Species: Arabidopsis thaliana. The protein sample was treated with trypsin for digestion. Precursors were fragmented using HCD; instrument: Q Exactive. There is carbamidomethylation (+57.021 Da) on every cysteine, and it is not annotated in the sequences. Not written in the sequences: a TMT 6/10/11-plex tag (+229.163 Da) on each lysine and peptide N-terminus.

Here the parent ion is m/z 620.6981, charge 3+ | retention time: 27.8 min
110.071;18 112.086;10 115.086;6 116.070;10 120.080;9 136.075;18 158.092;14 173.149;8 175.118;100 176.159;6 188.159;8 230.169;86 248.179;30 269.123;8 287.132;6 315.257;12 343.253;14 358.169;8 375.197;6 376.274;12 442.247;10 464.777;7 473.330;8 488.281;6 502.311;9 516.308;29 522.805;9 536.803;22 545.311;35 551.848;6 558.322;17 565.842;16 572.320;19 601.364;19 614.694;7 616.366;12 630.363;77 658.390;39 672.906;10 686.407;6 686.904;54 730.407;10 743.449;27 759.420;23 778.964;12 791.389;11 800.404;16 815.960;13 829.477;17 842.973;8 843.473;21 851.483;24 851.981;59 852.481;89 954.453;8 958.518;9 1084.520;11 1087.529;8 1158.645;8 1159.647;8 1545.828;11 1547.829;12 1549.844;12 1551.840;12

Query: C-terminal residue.
Arginine (R).

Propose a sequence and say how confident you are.
- LSDKEVELLAER (99%)

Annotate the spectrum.
175.118 y1+ | 230.169 cleaved tag | 630.363 b7++ | 686.904 b8++ | 658.390 y9++ | 545.311 b3+ | 516.308 b5++ | 743.449 b9++ | 759.420 y11++ | 601.364 y5+ | 829.477 y7+ | 565.842 b6++ | 343.253 b1+ | 158.092 y1-NH3+ | 778.964 b10++ | 315.257 a1+ | 730.407 y6+ | 112.086 immonium R-NH3 | 958.518 y8+ | 358.169 y3-NH3+ | 614.694 precursor-H2O+++ | 375.197 y3+ | 488.281 y4+ | 287.132 y2-NH3+